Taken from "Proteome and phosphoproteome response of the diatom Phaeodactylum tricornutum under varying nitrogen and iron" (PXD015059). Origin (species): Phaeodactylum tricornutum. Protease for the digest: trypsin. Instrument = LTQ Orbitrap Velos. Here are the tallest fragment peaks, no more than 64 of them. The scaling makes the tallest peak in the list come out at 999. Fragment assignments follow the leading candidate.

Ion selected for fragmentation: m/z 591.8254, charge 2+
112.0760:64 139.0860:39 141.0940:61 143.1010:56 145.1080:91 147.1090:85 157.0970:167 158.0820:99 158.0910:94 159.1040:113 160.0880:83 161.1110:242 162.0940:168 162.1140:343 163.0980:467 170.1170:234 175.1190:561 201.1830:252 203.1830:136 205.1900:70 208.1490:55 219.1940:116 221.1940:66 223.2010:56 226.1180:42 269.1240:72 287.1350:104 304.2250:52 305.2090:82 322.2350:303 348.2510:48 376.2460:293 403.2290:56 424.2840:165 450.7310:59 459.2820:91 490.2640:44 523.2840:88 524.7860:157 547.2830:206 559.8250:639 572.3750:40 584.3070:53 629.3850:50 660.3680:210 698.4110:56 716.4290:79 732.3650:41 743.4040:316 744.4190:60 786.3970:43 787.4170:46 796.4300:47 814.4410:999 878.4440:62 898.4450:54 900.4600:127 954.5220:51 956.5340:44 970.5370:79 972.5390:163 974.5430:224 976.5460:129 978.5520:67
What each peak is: 175.1190 -> y1 +R; 403.2290 -> y3 +VE; 490.2640 -> y4 +S; 547.2830 -> y5 +G; 660.3680 -> y6 +L; 376.2460 -> b1 +[iTRAQ8plex]-A; 523.2840 -> b2 +M[Oxidation]; 158.0910 -> y1-NH3; 287.1350 -> y2-NH3; 743.4040 -> y7-CH4SO; 716.4290 -> b5-CH4SO; 348.2510 -> a1; 559.8250 -> precursor-CH4SO++
First choice: [iTRAQ8plex]-AM[Oxidation]LGSVER
Estimated confidence: 0.99
Mods: an iTRAQ 8-plex tag on the N-terminus and oxidation on M2
Error: -1.6 ppm
Explained intensity: 30%
Source protein: threonine--tRNA ligase (PTTT1_LOCUS45069, A0A8J9SDB7)
Residues: 280-287
Neutral mass: 1181.636 Da
Order not shown by the fragments: V6-E7